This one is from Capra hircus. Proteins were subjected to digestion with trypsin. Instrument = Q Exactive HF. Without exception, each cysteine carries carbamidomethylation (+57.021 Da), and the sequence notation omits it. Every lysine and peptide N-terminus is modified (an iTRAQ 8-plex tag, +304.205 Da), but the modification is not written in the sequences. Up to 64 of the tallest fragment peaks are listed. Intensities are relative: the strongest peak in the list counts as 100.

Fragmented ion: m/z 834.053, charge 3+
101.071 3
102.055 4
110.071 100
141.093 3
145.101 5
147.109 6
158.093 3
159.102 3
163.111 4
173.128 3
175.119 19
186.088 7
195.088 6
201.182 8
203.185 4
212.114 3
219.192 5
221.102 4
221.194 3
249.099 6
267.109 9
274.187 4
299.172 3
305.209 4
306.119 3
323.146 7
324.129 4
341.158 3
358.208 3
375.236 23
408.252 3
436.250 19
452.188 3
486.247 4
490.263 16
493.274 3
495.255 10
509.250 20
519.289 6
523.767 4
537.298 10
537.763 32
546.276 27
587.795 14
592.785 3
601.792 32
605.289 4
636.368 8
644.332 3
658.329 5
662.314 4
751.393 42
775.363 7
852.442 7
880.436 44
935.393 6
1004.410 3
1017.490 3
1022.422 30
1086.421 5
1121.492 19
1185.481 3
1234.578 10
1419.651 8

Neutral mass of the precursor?
By the relation M = (m/z − 1.00728) × 3, M is 2499.137 Da.

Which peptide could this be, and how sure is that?
MTVDEHGQLVSCSM[Oxidation]DDTVR (99%)

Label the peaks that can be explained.
175.119 is y(1), 274.187 is y(2), 375.236 is y(3), 490.263 is y(4), 605.289 is y(5), 1086.421 is y(9), 1185.481 is y(10), 436.250 is b(1), 537.298 is b(2), 636.368 is b(3), 751.393 is b(4), 880.436 is b(5), 1017.490 is b(6), 509.250 is b(6) 2+, 537.763 is b(7) 2+, 601.792 is b(8) 2+, 658.329 is b(9) 2+, 158.093 is y(1)-NH3, 358.208 is y(3)-NH3, 935.393 is y(8)-CH4SO, 1022.422 is y(9)-CH4SO, 1121.492 is y(10)-CH4SO, 1234.578 is y(11)-CH4SO, 1419.651 is y(13)-CH4SO, 519.289 is b(2)-H2O, 592.785 is b(8)-H2O 2+, 408.252 is a(1), 852.442 is a(5), 186.088 is int GQ, 195.088 is int HG, 249.099 is int EH-H2O, 267.109 is int EH, 299.172 is int GQL, 306.119 is int EHG-H2O, 323.146 is int HGQ, 324.129 is int EHG, 452.188 is int EHGQ, 101.071 is immonium Q, 102.055 is immonium E, 110.071 is immonium H